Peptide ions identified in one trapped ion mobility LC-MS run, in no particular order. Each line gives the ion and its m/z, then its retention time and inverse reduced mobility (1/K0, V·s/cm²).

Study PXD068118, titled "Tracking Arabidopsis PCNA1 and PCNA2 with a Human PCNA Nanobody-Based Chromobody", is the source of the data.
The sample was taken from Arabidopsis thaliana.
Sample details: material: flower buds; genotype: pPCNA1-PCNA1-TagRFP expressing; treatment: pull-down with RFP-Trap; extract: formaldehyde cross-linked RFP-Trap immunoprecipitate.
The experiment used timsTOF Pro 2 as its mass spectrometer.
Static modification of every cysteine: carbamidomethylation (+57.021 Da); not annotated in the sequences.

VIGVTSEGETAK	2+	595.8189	16.7	0.901
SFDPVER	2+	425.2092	19.6	0.765
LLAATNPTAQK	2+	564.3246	18.2	0.881
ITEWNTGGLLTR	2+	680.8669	48.5	0.948
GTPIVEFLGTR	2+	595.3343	59.9	0.874
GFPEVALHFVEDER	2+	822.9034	65.3	1.068
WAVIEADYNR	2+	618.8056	38.9	0.887
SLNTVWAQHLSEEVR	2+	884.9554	48.8	1.127
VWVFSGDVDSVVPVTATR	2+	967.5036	69.8	1.141
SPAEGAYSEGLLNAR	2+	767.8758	34.5	0.999
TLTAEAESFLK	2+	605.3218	53.2	0.910
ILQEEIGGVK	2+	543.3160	27.6	0.858
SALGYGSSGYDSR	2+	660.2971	17.5	0.928
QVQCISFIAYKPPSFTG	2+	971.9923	74.6	1.206
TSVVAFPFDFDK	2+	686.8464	70.4	0.962
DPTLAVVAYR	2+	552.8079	41.3	0.857
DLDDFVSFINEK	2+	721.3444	71.1	0.972
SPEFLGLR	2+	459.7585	44.0	0.807
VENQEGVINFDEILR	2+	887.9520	68.7	1.060
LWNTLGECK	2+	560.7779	31.3	0.863
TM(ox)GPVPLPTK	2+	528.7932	27.0	0.836
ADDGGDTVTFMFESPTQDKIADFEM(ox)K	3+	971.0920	65.4	1.001
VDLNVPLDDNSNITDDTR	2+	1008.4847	49.0	1.136
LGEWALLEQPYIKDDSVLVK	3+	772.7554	70.9	0.916
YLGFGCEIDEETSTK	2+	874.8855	45.0	1.083
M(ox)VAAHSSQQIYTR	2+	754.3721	12.7	1.045
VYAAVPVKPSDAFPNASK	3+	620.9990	39.7	0.832
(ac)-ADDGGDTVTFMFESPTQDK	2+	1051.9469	60.0	1.153
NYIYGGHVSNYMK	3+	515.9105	26.4	0.812
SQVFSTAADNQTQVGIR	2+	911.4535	32.6	1.086
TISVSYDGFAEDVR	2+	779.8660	48.7	1.004
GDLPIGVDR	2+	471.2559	30.5	0.801
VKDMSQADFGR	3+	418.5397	15.5	0.781
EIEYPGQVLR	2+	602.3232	38.0	0.883
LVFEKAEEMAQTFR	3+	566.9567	55.4	0.853
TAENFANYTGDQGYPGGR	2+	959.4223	28.5	1.059
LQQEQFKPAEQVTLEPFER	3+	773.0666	52.3	0.904
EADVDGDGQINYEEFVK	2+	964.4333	47.8	1.125
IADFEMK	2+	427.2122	27.0	0.777
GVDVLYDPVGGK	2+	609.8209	43.6	0.885
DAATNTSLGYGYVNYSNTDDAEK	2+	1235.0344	36.5	1.224
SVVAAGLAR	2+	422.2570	20.5	0.775
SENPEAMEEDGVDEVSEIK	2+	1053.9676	43.7	1.155
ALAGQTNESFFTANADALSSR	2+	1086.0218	53.4	1.209
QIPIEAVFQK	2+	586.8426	57.0	0.901
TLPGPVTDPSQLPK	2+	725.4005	40.1	0.996
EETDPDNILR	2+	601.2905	27.8	0.875
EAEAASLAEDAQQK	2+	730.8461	18.1	0.964
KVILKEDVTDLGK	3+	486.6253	26.3	0.811
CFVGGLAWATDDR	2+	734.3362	74.5	0.972
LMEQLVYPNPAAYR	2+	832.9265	54.1	1.069
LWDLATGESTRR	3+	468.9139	33.4	0.803
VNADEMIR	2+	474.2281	20.8	0.808
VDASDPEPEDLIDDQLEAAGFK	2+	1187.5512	70.7	1.210
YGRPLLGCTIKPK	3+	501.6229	22.9	0.845
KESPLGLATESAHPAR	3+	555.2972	21.8	0.861
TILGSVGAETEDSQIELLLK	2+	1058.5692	72.3	1.197
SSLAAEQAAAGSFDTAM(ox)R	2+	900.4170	31.1	1.092